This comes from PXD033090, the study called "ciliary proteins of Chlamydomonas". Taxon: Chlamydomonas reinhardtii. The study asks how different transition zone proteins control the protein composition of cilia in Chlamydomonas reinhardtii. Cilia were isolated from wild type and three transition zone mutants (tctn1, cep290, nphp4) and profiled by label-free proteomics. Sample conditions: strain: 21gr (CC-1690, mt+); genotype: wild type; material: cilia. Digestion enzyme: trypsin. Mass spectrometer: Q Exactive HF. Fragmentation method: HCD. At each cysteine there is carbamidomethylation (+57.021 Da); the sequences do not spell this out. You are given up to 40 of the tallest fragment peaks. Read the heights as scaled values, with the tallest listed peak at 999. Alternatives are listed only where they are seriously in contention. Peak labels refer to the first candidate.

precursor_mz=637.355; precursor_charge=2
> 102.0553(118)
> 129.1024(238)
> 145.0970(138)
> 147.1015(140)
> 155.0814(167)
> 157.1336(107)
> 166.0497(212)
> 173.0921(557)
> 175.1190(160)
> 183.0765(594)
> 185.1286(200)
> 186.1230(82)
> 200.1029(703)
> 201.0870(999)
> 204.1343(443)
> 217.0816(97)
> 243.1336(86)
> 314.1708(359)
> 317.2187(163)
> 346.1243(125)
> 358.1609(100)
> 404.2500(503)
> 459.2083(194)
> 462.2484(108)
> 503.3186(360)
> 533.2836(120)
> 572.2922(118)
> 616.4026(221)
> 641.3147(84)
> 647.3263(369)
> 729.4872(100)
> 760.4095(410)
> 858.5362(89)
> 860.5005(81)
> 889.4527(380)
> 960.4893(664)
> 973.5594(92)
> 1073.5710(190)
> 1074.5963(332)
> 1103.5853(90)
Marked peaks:
y2 204.1343
y3 317.2187
y4 404.2500
y5 503.3186
y6 616.4026
y7 729.4872
y8 858.5362
y9 973.5594
y10 1074.5963
b2 200.1029
y1-H2O 129.1024
y2-H2O 186.1230
b2-NH3 183.0765
int TDE 346.1243
int DEL 358.1609
int TDEL 459.2083
imm(E) 102.0553
Candidate: AQTDELIVSIGK
Estimated probability: 99%
Modified residues: none; Matched intensity: 43%; Bonds covered: 9 of 11; Measured neutral mass: 1272.695 Da; Order taken from the database: A1-Q2, G11-K12
Probably co-isolated: AEIAELNATWR, charge 2, m/z 637.33; its peaks: y1 175.1190, b2 201.0870, b3 314.1708, y3 462.2484, y4 533.2836, y5 647.3263, y6 760.4095, y7 889.4527, y8 960.4893, y9 1073.5710